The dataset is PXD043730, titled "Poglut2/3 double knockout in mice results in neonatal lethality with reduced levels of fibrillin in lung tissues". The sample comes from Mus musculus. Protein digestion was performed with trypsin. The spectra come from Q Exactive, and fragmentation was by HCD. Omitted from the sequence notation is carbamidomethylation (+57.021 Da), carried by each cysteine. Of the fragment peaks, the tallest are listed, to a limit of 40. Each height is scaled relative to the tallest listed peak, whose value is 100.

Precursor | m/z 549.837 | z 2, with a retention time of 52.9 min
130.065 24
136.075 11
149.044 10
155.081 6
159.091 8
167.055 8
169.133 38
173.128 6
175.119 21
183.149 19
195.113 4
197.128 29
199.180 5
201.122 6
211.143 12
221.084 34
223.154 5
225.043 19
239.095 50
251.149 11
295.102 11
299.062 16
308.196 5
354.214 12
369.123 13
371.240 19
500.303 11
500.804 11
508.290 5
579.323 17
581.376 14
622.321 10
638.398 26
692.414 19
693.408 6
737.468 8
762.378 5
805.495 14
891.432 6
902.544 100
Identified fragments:
175.119: y1 +R
508.290: y4 +SFV
579.323: y5 +A
692.414: y6 +I
805.495: y7 +L
902.544: y8 +P
500.303: y9++ +P
197.128: b2 +VP
169.133: a2
308.196: PPL internal
500.804: y9++ M+1
Proposed sequence: VPPLIASFVR
Certainty: 0.99
Modifications: none
Molecular formula: C53H87N13O12
Matched intensity: 41%
Bonds covered: 7 of 9
From protein: Glutathione S-transferase omega-1 (Gsto1, O09131)
Position in protein: 123-132
Measured neutral mass: 1097.659 Da